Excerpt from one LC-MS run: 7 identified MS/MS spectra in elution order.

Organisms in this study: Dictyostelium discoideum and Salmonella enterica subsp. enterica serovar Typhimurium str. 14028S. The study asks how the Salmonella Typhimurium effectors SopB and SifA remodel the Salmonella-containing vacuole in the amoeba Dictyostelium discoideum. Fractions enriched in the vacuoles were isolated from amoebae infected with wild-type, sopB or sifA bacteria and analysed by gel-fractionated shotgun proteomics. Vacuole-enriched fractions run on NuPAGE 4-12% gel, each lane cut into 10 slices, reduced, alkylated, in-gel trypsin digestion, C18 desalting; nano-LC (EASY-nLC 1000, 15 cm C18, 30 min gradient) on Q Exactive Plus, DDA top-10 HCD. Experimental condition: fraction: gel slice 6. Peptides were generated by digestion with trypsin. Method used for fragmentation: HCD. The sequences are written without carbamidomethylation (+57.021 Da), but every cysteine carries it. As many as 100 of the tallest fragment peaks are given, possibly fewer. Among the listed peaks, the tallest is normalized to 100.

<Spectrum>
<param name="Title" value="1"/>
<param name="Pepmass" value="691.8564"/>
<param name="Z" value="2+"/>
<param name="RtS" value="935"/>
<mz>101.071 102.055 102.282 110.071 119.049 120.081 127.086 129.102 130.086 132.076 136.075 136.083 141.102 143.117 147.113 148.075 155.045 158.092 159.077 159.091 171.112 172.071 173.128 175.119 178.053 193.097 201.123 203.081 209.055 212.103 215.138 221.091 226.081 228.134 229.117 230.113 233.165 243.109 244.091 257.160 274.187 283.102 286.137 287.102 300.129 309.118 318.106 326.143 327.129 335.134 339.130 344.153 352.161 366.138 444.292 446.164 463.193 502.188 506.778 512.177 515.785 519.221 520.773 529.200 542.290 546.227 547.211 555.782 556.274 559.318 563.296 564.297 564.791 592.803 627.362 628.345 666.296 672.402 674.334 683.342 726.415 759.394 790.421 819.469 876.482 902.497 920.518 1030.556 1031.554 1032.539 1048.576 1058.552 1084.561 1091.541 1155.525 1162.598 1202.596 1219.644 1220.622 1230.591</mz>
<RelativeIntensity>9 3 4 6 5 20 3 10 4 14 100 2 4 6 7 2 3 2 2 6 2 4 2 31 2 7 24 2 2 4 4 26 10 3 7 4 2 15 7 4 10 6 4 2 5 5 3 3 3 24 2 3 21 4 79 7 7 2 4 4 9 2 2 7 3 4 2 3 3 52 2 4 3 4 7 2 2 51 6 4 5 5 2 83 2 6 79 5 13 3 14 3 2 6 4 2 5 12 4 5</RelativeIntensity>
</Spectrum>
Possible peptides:
  YGNQTFIDGLVR (99%)
Mods: none
Molecular formula: C62H95N17O19
Calculated mass: 1381.6990 Da
Bond coverage: 10 of 11
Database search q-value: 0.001
Organism: Dictyostelium discoideum
Residues the ladder does not order: G9-L10
Peak labels:
175.12 y(1) +R
274.19 y(2) +V
444.29 y(4) +GL
559.32 y(5) +D
672.40 y(6) +I
819.47 y(7) +F
920.52 y(8) +T
1048.58 y(9) +Q
1219.64 y(11) +GN
221.09 b(2) +YG
335.13 b(3) +N
463.19 b(4) +Q
158.09 y(1)-NH3
257.16 y(2)-NH3
542.29 y(5)-NH3
1031.55 y(9)-NH3
515.79 y(9)-H2O^2
203.08 b(2)-H2O
318.11 b(3)-NH3
446.16 b(4)-NH3
546.23 b(5)-H2O
547.21 b(5)-NH3
193.10 a(2)
683.34 p-NH3^2
143.12 internal GL-CO
171.11 internal GL
172.07 internal GN
201.12 internal ID-CO
212.10 internal QT-H2O
229.12 internal ID
230.11 internal QT
243.11 internal NQ
286.14 internal IDG
300.13 internal GNQ
326.14 internal NQT-H2O
344.15 internal NQT
101.07 imm(Q)
120.08 imm(F)
136.08 imm(Y)

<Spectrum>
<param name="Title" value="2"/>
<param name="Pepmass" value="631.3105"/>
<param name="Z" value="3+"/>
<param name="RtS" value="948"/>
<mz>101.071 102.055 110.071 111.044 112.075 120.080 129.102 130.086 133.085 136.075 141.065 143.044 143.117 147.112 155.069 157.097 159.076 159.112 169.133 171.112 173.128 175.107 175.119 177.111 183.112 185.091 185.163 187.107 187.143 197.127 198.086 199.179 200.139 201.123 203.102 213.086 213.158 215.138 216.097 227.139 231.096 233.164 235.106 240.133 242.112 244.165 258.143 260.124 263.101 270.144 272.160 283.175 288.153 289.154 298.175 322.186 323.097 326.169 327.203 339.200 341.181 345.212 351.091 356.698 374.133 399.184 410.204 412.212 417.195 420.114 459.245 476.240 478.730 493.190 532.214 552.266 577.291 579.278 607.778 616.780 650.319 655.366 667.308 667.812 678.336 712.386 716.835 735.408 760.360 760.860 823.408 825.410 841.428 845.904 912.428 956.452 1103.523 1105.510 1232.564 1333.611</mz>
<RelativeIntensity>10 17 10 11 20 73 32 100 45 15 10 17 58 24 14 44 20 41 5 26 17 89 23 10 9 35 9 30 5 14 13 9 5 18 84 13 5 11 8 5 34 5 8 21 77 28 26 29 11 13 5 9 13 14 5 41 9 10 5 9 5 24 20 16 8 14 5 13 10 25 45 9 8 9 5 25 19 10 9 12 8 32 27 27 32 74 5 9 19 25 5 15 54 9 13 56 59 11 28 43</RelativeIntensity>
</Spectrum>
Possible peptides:
  TTGISVTEFDEGPVHFR (99%)
Mods: none
Molecular formula: C84H126N22O28
Calculated mass: 1890.9112 Da
Bond coverage: 13 of 16
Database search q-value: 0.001
Organism: Dictyostelium discoideum
Residues the ladder does not order: S5-V6, P13-V14
Peak labels:
175.12 y(1) +R
322.19 y(2) +F
459.25 y(3) +H
655.37 y(5) +PV
712.39 y(6) +G
356.70 y(6)^2
841.43 y(7) +E
956.45 y(8) +D
478.73 y(8)^2
1103.52 y(9) +F
552.27 y(9)^2
1232.56 y(10) +E
616.78 y(10)^2
1333.61 y(11) +T
667.31 y(11)^2
760.36 y(13)^2 +SV
203.10 b(2) +TT
260.12 b(3) +G
823.41 y(7)-H2O
412.21 y(7)-H2O^2
607.78 y(10)-H2O^2
185.09 b(2)-H2O
242.11 b(3)-H2O
175.11 a(2)
141.07 internal TG-H2O
143.12 internal GI-CO
159.08 internal TG
159.11 internal SV-CO
169.13 internal PV-CO
171.11 internal GI
173.13 internal IS-CO
183.11 internal IS-H2O
187.11 internal SV
197.13 internal PV
201.12 internal IS
213.09 internal TE-H2O
231.10 internal TE
235.11 internal FD-CO
240.13 internal GIS-H2O
258.14 internal GIS
263.10 internal FD
270.14 internal SVT-H2O
272.16 internal TGI
288.15 internal SVT
417.20 internal SVTE
493.19 internal TEFD
102.06 imm(E)
110.07 imm(H)
120.08 imm(F)
667.81 y(11)^2 13C
760.86 y(13)^2 13C

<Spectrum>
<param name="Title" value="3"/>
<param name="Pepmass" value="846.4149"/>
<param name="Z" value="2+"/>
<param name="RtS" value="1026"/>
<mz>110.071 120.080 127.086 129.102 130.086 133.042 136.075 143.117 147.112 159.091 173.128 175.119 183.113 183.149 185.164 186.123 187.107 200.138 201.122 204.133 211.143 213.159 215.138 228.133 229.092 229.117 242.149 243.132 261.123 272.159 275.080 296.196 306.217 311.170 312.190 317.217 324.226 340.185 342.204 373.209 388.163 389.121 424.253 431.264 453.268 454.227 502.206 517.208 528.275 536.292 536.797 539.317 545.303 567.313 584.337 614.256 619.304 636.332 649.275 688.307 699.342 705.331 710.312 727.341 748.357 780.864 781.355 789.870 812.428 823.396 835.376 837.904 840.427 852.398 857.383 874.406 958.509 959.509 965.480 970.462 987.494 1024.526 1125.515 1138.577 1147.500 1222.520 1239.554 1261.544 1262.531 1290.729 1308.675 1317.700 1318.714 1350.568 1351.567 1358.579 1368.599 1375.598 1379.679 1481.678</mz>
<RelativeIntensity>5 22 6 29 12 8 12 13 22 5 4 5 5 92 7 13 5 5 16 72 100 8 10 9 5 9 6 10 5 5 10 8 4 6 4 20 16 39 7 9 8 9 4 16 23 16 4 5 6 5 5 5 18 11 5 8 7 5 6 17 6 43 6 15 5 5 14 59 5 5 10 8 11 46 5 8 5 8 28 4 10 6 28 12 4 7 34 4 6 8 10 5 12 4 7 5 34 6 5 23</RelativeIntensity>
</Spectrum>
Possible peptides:
  LPLENCLFCNNLGK (99%)
Mods: only the fixed ones
Molecular formula: C73H118N20O22S2
Calculated mass: 1690.8171 Da
Bond coverage: 13 of 13
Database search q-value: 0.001
Organism: Dictyostelium discoideum
Residues the ladder does not order: none
Peak labels:
147.11 y(1) +K
204.13 y(2) +G
317.22 y(3) +L
431.26 y(4) +N
545.30 y(5) +N
705.33 y(6) +C
852.40 y(7) +F
965.48 y(8) +L
1125.52 y(9) +C
1239.55 y(10) +N
1368.60 y(11) +E
1481.68 y(12) +L
789.87 y(13)^2 +P
211.14 b(2) +LP
324.23 b(3) +L
453.27 b(4) +E
567.31 b(5) +N
727.34 b(6) +C
840.43 b(7) +L
987.49 b(8) +F
1375.60 b(11) +CNN
129.10 y(1)-H2O
130.09 y(1)-NH3
186.12 y(2)-H2O
187.11 y(2)-NH3
528.28 y(5)-NH3
688.31 y(6)-NH3
835.38 y(7)-NH3
1222.52 y(10)-NH3
1351.57 y(11)-NH3
780.86 y(13)-H2O^2
781.36 y(13)-NH3^2
306.22 b(3)-H2O
710.31 b(6)-NH3
823.40 b(7)-NH3
970.46 b(8)-NH3
1358.58 b(11)-NH3
183.15 a(2)
539.32 a(5)
699.34 a(6)
812.43 a(7)
837.90 p-NH3^2
200.14 internal NL-CO
215.14 internal LE-CO
228.13 internal NL
229.09 internal NN
243.13 internal LE
275.08 internal NC
340.19 internal PLE
388.16 internal NCL
389.12 internal CNN
454.23 internal PLEN
502.21 internal CNNL
517.21 internal LENC
614.26 internal PLENC
120.08 imm(F)
133.04 imm(C(cam))

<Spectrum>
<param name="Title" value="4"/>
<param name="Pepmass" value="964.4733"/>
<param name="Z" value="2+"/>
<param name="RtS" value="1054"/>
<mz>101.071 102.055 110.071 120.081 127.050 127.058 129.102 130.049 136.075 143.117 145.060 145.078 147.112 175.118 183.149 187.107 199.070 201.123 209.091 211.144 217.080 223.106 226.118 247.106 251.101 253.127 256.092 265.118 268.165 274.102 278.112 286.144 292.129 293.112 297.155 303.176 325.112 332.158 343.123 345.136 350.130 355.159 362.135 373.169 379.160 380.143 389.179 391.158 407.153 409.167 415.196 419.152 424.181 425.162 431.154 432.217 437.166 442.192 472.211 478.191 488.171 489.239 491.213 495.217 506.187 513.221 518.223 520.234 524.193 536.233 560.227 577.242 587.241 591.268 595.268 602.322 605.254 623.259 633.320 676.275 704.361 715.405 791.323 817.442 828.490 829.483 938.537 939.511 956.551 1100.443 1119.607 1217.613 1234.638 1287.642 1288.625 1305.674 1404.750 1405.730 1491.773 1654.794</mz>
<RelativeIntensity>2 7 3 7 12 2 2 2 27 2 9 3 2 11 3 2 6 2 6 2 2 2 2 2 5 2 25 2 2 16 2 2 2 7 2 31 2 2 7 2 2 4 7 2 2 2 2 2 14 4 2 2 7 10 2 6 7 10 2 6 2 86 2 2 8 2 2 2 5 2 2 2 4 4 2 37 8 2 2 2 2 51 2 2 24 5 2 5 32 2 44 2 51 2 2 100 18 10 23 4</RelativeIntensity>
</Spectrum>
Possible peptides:
  GSEYSVADYQILIGEQR (99%)
Mods: none
Molecular formula: C84H130N22O30
Calculated mass: 1926.9323 Da
Bond coverage: 15 of 16
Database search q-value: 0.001
Organism: Dictyostelium discoideum
Residues the ladder does not order: G1-S2
Peak labels:
175.12 y(1) +R
303.18 y(2) +Q
432.22 y(3) +E
489.24 y(4) +G
602.32 y(5) +I
715.41 y(6) +L
828.49 y(7) +I
956.55 y(8) +Q
1119.61 y(9) +Y
1234.64 y(10) +D
1305.67 y(11) +A
1404.75 y(12) +V
1491.77 y(13) +S
145.06 b(2) +GS
274.10 b(3) +E
437.17 b(4) +Y
524.19 b(5) +S
623.26 b(6) +V
1100.44 b(10)
415.20 y(3)-NH3
472.21 y(4)-NH3
938.54 y(8)-H2O
1217.61 y(10)-NH3
127.05 b(2)-H2O
256.09 b(3)-H2O
419.15 b(4)-H2O
506.19 b(5)-H2O
605.25 b(6)-H2O
791.32 b(8)-H2O
409.17 a(4)
595.27 a(6)
187.11 internal SV
199.07 internal SE-H2O
217.08 internal SE
223.11 internal YS-CO
251.10 internal YS
265.12 internal EY-CO
292.13 internal YQ
293.11 internal EY
350.13 internal ADY
362.14 internal SEY-H2O
373.17 internal SVAD
380.14 internal SEY
407.15 internal DYQ
478.19 internal ADYQ
520.23 internal DYQI
101.07 imm(Q)
102.06 imm(E)
136.08 imm(Y)

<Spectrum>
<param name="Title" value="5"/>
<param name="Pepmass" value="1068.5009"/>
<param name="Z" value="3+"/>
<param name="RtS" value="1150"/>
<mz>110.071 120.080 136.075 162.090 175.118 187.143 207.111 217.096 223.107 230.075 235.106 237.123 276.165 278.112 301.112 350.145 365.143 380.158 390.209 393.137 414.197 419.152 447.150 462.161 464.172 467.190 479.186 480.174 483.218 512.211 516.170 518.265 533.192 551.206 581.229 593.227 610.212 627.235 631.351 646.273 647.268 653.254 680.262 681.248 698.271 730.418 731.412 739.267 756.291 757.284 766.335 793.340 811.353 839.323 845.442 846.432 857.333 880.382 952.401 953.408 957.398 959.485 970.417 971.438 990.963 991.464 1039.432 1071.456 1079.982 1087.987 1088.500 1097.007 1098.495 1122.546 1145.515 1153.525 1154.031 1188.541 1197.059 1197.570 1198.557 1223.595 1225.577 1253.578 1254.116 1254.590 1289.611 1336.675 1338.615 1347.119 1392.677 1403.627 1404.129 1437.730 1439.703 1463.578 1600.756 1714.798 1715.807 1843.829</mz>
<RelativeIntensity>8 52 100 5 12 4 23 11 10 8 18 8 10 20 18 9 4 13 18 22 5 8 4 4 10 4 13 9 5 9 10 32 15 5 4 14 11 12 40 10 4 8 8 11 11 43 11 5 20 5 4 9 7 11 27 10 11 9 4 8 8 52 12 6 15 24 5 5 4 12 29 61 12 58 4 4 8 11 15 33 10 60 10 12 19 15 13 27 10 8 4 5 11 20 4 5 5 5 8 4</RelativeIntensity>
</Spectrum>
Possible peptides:
  FSYNDAISIPDHENYTLTYNDVLQNTR (99%)
Mods: none
Molecular formula: C141H207N37O49
Calculated mass: 3202.4843 Da
Bond coverage: 18 of 26
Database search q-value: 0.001
Organism: Dictyostelium discoideum
Residues the ladder does not order: F1-S2, Y3-N4, S8-I9, P10-Y15
Peak labels:
175.12 y(1) +R
276.17 y(2) +T
390.21 y(3) +N
518.27 y(4) +Q
631.35 y(5) +L
730.42 y(6) +V
845.44 y(7) +D
959.49 y(8) +N
1122.55 y(9) +Y
1223.60 y(10) +T
1336.68 y(11) +L
1437.73 y(12) +T
1097.01 y(18)^2
1197.06 y(20)^2 +SI
235.11 b(2) +FS
512.21 b(4) +YN
627.24 b(5) +D
698.27 b(6) +A
811.35 b(7) +I
1088.50 y(18)-NH3^2
1188.54 y(20)-NH3^2
217.10 b(2)-H2O
380.16 b(3)-H2O
610.21 b(5)-NH3
680.26 b(6)-H2O
681.25 b(6)-NH3
793.34 b(7)-H2O
880.38 b(8)-H2O
207.11 a(2)
230.08 internal ND
278.11 internal YN
301.11 internal NDA
350.15 internal PDH
365.14 internal SYN
393.14 internal YND
414.20 internal NDAI
464.17 internal YNDA
479.19 internal PDHE
593.23 internal PDHEN
756.29 internal PDHENY
110.07 imm(H)
120.08 imm(F)
136.08 imm(Y)
1197.57 y(20)^2 13C

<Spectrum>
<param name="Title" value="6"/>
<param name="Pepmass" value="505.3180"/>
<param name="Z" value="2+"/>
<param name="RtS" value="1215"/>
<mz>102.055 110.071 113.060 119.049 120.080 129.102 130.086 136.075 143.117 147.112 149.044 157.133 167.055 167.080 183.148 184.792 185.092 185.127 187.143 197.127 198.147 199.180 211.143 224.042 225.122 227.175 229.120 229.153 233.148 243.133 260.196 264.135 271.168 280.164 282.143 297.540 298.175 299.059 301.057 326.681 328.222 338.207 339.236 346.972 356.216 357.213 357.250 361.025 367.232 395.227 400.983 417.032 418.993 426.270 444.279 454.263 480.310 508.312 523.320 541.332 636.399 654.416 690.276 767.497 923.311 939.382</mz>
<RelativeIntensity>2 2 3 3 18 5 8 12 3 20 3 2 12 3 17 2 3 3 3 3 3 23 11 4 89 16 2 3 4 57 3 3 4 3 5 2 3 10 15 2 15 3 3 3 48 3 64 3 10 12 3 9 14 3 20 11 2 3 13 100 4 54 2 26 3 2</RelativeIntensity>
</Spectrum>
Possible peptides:
  [Acetyl]-SLLLPSPIK (99%)
Mods: acetylation on the N-terminus
Molecular formula: C48H84N10O13
Calculated mass: 1008.6219 Da
Bond coverage: 7 of 8
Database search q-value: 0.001
Organism: Dictyostelium discoideum
Residues the ladder does not order: S1-L2
Peak labels:
147.11 y(1) +K
260.20 y(2) +I
357.25 y(3) +P
444.28 y(4) +S
541.33 y(5) +P
271.17 y(5)^2
654.42 y(6) +L
767.50 y(7) +L
243.13 b(2) +[Acetyl]-SL
356.22 b(3) +L
129.10 y(1)-H2O
130.09 y(1)-NH3
339.24 y(3)-H2O
426.27 y(4)-H2O
523.32 y(5)-H2O
636.40 y(6)-H2O
225.12 b(2)-H2O
338.21 b(3)-H2O
102.06 a(1)
328.22 a(3)
167.08 internal PS-H2O
183.15 internal LP-CO
185.09 internal PS
199.18 internal LL-CO
211.14 internal LP
227.18 internal LL
264.14 internal PSP-H2O
280.16 internal LPS-H2O
282.14 internal PSP
298.18 internal LPS
395.23 internal LPSP

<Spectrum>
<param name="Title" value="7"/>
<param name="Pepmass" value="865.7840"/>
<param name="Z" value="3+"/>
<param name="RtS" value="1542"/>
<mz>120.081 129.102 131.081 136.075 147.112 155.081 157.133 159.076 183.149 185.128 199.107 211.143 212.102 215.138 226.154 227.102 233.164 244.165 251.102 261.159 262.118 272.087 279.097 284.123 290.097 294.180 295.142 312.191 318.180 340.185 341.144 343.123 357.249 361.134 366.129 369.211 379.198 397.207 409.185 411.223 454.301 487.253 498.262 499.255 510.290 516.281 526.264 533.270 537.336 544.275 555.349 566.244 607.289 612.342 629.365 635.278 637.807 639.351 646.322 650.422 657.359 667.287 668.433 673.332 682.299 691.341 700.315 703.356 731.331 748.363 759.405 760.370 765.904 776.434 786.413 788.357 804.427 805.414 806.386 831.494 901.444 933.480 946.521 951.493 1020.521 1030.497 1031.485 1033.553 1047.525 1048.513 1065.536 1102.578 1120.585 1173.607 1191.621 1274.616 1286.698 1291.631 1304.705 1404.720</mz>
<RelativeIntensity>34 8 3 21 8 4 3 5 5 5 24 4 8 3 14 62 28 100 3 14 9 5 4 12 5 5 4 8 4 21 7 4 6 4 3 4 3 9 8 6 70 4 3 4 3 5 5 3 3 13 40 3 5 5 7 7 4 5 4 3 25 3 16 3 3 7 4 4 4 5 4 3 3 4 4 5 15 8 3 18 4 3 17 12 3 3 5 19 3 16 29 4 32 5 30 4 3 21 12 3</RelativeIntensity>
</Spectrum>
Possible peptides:
  FLGPELFFNPEIASSDYLTPLPK (99%)
Mods: none
Molecular formula: C125H183N25O35
Calculated mass: 2594.3308 Da
Bond coverage: 19 of 22
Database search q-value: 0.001
Organism: Dictyostelium discoideum
Residues the ladder does not order: F1-L2, P4-E5, P10-E11
Peak labels:
147.11 y(1) +K
244.17 y(2) +P
357.25 y(3) +L
454.30 y(4) +P
555.35 y(5) +T
668.43 y(6) +L
831.49 y(7) +Y
946.52 y(8) +D
1033.55 y(9) +S
1120.59 y(10) +S
1191.62 y(11) +A
1304.71 y(12) +I
765.90 y(14)^2 +PE
261.16 b(2) +FL
318.18 b(3) +G
544.28 b(5) +PE
657.36 b(6) +L
804.43 b(7) +F
951.49 b(8) +F
1065.54 b(9) +N
1291.63 b(11) +PE
1404.72 b(12) +I
129.10 y(1)-H2O
226.15 y(2)-H2O
537.34 y(5)-H2O
650.42 y(6)-H2O
1102.58 y(10)-H2O
1173.61 y(11)-H2O
1286.70 y(12)-H2O
526.26 b(5)-H2O
639.35 b(6)-H2O
786.41 b(7)-H2O
933.48 b(8)-H2O
1047.53 b(9)-H2O
1048.51 b(9)-NH3
1274.62 b(11)-NH3
233.16 a(2)
516.28 a(5)
629.37 a(6)
776.43 a(7)
131.08 internal AS-CO
155.08 internal GP
157.13 internal IA-CO
159.08 internal AS
183.15 internal PL-CO
185.13 internal IA
199.11 internal TP
211.14 internal PL
212.10 internal NP
215.14 internal LT
227.10 internal PE
251.10 internal DY-CO
262.12 internal FN
272.09 internal SSD-H2O
279.10 internal DY
284.12 internal GPE
290.10 internal SSD
294.18 internal LTP-H2O
295.14 internal FF
312.19 internal LTP
340.19 internal PEL
341.14 internal NPE
361.13 internal ASSD
366.13 internal SDY
397.21 internal LGPE
409.19 internal FFN
411.22 internal PEIA
487.25 internal PELF
748.36 internal PELFFN
120.08 imm(F)
136.08 imm(Y)